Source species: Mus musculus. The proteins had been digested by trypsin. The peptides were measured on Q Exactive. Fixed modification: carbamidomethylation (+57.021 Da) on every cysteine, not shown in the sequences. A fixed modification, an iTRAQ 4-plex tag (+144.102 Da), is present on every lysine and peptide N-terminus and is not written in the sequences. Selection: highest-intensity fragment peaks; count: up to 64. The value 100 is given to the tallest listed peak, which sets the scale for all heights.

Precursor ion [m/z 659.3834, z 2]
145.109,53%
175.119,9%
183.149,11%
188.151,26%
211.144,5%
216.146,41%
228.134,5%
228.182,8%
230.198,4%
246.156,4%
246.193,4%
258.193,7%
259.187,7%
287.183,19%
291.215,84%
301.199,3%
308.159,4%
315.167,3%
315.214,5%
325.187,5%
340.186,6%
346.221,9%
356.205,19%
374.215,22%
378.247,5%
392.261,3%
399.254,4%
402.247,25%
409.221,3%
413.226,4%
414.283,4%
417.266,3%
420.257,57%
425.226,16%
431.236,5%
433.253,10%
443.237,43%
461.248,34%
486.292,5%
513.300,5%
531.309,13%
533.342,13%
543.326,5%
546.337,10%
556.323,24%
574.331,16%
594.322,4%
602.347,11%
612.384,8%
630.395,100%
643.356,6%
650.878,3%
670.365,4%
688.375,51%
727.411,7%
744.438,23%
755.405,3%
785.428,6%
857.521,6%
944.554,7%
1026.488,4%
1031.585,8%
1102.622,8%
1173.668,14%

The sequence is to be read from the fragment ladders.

For precursor m/z 659.3834 and charge 2+: neutral mass 1316.752 Da.

With water plus a proton (19.018) as the starting point, the y ladder from the C-terminus reads:
y1 291.215: +272.197 = K(+144.10)
y2 420.257: +129.042 = E
y3 533.342: +113.085 = L/I
y4 630.395: +97.053 = P
y5 744.438: +114.043 = N
y6 857.521: +113.083 = L/I
y7 944.554: +87.033 = S
y8 1031.585: +87.031 = S
y9 1102.622: +71.037 = A
From the last y ion to the intact peptide (MH+): 215.14 = A with the terminal +144.10

For the b series, read from the N-terminus and start from a proton (1.007):
b1 216.146: +215.139 = A with the terminal +144.10
b2 287.183: +71.037 = A
b3 374.215: +87.032 = S
b4 461.248: +87.033 = S
b5 574.331: +113.083 = L/I
b6 688.375: +114.044 = N
b7 785.428: +97.053 = P
Last b ion to whole peptide (MH+, less water): 514.32 = a gap, left open

The peptide matched here is AASSLNPIEK; its mass is calculated as 1316.754 Da. Caveat: nothing in these steps tells L from I.

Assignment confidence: 99%
Matched peaks:
  145.109 whole tag
  183.149 int. PI-CO
  188.151 a1
  211.144 int. PI
  216.146 b1
  228.134 int. LN
  259.187 a2
  287.183 b2
  291.215 y1
  315.167 int. SLN
  325.187 int. LNP
  340.186 int. PIE
  346.221 a3
  356.205 b3-H2O
  374.215 b3
  402.247 y2-H2O
  420.257 y2
  433.253 a4
  443.237 b4-H2O
  461.248 b4
  533.342 y3
  546.337 a5
  556.323 b5-H2O
  574.331 b5
  612.384 y4-H2O
  630.395 y4
  670.365 b6-H2O
  688.375 b6
  727.411 y5-NH3
  744.438 y5
  785.428 b7
  857.521 y6
  944.554 y7
  1031.585 y8
  1102.622 y9